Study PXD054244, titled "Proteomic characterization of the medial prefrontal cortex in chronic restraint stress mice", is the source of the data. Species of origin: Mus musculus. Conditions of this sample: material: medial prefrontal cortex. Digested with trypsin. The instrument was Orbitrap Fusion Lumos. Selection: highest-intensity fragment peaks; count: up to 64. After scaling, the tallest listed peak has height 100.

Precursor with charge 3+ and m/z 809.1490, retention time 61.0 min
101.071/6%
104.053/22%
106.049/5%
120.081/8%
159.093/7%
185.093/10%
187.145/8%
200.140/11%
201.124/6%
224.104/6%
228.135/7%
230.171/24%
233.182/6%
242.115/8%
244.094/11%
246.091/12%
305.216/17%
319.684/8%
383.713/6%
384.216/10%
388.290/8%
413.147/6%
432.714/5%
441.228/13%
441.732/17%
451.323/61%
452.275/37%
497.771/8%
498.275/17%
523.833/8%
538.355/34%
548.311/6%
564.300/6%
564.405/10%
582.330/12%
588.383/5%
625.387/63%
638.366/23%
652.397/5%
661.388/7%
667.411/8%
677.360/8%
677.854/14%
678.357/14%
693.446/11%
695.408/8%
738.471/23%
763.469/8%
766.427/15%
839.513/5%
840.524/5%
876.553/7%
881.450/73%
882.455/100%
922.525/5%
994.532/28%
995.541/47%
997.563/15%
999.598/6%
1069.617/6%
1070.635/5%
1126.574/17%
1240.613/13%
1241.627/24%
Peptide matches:
1. (+304.21)-LTPFILGALIAMYEHK(+304.21) [favoured, 70%]
Observed mass: 2424.425 Da
Interpreted peaks:
y1	451.323
immonium M	104.053
whole tag	305.216
y11-18(2+)	766.427
b4	763.469
immonium F	120.081
b5	876.553
y2	588.383